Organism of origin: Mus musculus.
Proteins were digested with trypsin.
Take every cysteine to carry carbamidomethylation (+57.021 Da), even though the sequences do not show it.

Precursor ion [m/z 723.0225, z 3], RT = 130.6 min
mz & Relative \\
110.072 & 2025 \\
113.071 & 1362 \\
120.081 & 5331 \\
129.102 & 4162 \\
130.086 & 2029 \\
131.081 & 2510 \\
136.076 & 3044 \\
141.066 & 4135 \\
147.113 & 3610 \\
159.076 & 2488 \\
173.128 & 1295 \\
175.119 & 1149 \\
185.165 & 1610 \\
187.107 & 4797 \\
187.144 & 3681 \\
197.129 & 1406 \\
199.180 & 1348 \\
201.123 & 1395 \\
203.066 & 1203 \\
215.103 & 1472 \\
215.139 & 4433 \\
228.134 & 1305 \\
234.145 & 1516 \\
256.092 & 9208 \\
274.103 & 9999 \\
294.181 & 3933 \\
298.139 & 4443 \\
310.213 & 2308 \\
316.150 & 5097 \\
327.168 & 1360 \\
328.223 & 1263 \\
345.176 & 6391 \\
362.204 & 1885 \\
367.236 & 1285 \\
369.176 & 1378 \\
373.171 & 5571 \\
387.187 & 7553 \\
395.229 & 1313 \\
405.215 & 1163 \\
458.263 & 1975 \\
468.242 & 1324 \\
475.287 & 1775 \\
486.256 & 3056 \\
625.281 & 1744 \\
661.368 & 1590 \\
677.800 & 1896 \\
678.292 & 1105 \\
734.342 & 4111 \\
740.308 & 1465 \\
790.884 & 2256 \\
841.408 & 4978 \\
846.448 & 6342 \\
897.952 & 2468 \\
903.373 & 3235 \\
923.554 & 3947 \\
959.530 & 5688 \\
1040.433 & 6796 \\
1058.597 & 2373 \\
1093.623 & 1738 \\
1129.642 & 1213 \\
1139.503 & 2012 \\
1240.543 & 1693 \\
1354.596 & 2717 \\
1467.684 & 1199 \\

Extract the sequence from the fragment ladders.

The precursor m/z of 723.0225 at charge 3+ translates to a neutral mass of 2166.046 Da.

y ladder as read from the C-terminus, with water plus a proton (19.018) as the base:
y1 147.113: +128.095 = K
y2 294.181: +147.068 = F
y(n) 625.281: +331.100 = an unresolved gap
y(n) 740.308: +115.027 = D
y(n) 903.373: +163.065 = Y
y(n) 1040.433: +137.060 = H
y(n) 1139.503: +99.070 = V
y(n) 1240.543: +101.040 = T
y(n) 1354.596: +114.053 = N
y(n) 1467.684: +113.088 = L/I
From: last y ion; to: whole peptide (MH+); difference: 699.37 = an unresolved gap

b-ion series, N-terminus onward, starting at 1.007 (a proton):
b2 159.076: +158.069 = a mass that would fit A + S, or G + T
b3 274.103: +115.027 = D
b4 373.171: +99.068 = V
b5 486.256: +113.085 = L/I

Across the two ladders, b 486.256 to the complement of y 1467.684: 214.12 = a mass that would fit L/I + T

These steps get as far as (158.069 Da)DVL(214.12 Da)LNTVHYD(331.100 Da)FK, leaving the gaps open. Each L may be isoleucine.

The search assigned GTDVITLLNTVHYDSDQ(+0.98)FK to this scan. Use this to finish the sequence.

158.069 = GT (calculated 158.069)
214.12 = TL (calculated 214.132)
331.100 = SDQ(+0.98) (calculated 331.102)
The whole peptide comes to 2166.048 Da, against 2166.046 measured.

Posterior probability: 95%
Fragment ions: 274.10 b(3), 256.09 b(3)-H2O, 1040.43 y(8), 345.18 a(4), 373.17 b(4), 120.08 imm F, 316.15 int(TDV), 841.41 y(14)++, 187.11 int(DV-CO), 298.14 int(TDV-H2O), 215.14 int(IT), 129.10 y(1)-H2O, 141.07 b(2)-H2O, 734.34 y(12)++, 294.18 y(2), 187.14 int(IT-CO), 147.11 y(1), 903.37 y(7), 486.26 b(5), 136.08 imm Y, 1354.60 y(11), 131.08 a(2), 159.08 b(2), 897.95 y(15)++, 310.21 int(ITL-H2O), 790.88 y(13)++, 130.09 y(1)-NH3, 110.07 imm H, 1139.50 y(9), 458.26 a(5), 677.80 y(11)++, 625.28 y(5), 1240.54 y(10), 215.10 int(DV), 740.31 y(6), 197.13 int(IT-H2O), 201.12 int(TV), 468.24 b(5)-H2O, 228.13 int(LN), 173.13 int(TV-CO), 328.22 int(ITL), 203.07 int(DS), 1467.68 y(12), 405.22 y(3)-H2O